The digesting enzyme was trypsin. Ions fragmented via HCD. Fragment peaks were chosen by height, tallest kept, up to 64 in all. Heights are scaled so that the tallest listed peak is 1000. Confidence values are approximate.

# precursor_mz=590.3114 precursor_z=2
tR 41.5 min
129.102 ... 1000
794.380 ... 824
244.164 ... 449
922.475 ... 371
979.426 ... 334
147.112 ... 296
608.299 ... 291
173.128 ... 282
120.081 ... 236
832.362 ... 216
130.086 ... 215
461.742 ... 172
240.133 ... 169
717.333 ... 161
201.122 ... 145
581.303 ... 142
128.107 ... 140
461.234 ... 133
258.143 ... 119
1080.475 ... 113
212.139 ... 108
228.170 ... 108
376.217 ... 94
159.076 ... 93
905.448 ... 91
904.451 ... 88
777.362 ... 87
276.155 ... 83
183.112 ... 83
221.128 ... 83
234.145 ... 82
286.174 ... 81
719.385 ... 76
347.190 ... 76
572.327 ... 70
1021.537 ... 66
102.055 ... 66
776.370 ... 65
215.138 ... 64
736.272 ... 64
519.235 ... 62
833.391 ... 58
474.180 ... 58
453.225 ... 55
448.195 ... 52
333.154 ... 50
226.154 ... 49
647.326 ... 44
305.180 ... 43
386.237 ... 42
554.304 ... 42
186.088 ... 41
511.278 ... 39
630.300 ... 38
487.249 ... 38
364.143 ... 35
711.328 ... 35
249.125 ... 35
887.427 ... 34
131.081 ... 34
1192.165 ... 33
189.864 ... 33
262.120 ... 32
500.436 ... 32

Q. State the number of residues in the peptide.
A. Number of residues: 10.

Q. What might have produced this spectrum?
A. GTVKWFNAEK (prob. 99%)

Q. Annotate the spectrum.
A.
147.112,y1
276.155,y2
347.190,y3
461.234,y4
608.299,y5
794.380,y6
922.475,y7
461.742,y7²⁺
1021.537,y8
511.278,y8²⁺
159.076,b2
258.143,b3
386.237,b4
719.385,b6
904.451,b8
129.102,y1-H2O
130.086,y1-NH3
776.370,y6-H2O
777.362,y6-NH3
905.448,y7-NH3
453.225,y7-NH3²⁺
240.133,b3-H2O
554.304,b5-H2O
887.427,b8-NH3
131.081,a2
581.303,precursor-H2O²⁺
186.088,internal-NA
228.170,internal-VK
262.120,internal-FN
333.154,internal-FNA
448.195,internal-WFN
519.235,internal-WFNA
102.055,immonium E
120.081,immonium F
Apparently also in the isolation window: VTFDTEQDPK (2+, m/z 590.28): b2 201.122, y2 244.164, y4 487.249, y7 832.362, y8 979.426, y9 1080.475